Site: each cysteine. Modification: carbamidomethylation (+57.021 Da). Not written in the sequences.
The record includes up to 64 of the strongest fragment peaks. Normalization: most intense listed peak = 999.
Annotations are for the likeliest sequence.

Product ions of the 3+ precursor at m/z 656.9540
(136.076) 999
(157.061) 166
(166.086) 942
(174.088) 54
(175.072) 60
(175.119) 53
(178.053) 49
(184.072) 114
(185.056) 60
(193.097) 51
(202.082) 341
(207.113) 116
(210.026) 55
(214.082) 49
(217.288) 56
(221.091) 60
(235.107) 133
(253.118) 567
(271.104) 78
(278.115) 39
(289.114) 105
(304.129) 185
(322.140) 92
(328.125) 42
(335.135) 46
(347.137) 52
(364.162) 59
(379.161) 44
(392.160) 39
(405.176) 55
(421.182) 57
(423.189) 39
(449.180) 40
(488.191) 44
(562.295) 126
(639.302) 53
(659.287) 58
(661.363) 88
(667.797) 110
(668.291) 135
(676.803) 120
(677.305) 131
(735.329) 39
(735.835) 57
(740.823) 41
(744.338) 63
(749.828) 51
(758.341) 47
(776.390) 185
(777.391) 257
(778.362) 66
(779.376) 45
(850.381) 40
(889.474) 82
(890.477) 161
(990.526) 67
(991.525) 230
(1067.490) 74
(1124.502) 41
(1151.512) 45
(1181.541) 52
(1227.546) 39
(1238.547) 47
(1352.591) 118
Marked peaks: 136.076 imm(Y) | 157.061 internal SS-H2O | 166.086 y1 | 174.088 a2 | 175.072 internal SS | 184.072 b2-H2O | 185.056 b2-NH3 | 193.097 internal GY-CO | 202.082 b2 | 221.091 internal GY | 235.107 y2-H2O | 253.118 y2 | 271.104 b3-H2O | 278.115 internal GGY | 289.114 b3 | 322.140 y3-H2O | 328.125 b4-H2O | 335.135 internal GGYG | 379.161 y4-H2O | 405.176 internal SGPY | 667.797 b15-H2O 2+ | 668.291 b15-NH3 2+ | 676.803 b15 2+ | 677.305 b15 2+ iso1 | 749.828 b16-NH3 2+ | 758.341 b16 2+ | 1067.490 b10 | 1124.502 b11 | 1181.541 b12 | 1238.547 b13 | 1352.591 b15
Best candidate: SNSGPYR(me2)GGYGGGGGYGGSSF - 75%; alternatively something unlisted - 25%
Neutral mass: 1967.840 Da

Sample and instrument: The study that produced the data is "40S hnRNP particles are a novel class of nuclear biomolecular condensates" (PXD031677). The sample analysed here came from Homo sapiens. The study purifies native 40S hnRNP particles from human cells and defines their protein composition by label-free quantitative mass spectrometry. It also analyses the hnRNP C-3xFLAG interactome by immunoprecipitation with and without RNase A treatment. Proteolysis was carried out with trypsin.